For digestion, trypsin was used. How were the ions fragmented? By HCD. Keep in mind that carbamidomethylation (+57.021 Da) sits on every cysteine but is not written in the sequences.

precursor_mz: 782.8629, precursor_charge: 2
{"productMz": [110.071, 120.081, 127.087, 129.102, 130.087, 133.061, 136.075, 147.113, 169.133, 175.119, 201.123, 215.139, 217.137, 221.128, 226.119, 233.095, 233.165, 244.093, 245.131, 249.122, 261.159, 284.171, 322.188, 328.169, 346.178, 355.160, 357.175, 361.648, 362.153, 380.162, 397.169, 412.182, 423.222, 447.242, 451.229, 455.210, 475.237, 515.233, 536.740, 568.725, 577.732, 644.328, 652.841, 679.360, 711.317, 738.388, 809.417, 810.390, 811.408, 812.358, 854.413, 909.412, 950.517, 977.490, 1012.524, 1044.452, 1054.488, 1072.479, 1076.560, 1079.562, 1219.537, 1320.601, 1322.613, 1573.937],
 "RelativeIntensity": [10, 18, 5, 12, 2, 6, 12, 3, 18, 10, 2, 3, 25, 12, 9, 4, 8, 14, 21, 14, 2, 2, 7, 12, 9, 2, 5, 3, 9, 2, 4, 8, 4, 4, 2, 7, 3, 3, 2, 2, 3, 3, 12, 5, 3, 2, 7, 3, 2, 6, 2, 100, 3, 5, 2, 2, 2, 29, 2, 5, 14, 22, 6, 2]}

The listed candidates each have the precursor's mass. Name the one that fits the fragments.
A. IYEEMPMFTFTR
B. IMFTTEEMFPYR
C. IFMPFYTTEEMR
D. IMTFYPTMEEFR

The peptide is IMTFYPTMEEFR (D). Matching b and y ions: 1 for A, 5 for B, 2 for C and 14 for D.

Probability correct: 99%
Fragment assignments: 175.119 y1 | 322.188 y2 | 451.229 y3 | 711.317 y5 | 812.358 y6 | 909.412 y7 | 455.210 y7++ | 1072.479 y8 | 536.740 y8++ | 1219.537 y9 | 1320.601 y10 | 245.131 b2 | 346.178 b3 | 854.413 b7 | 328.169 b3-H2O | 475.237 b4-H2O | 217.137 a2 | 221.128 int. TF-CO | 233.095 int. MT | 249.122 int. TF | 362.153 int. MTF-H2O | 380.162 int. MTF | 120.081 imm F | 136.075 imm Y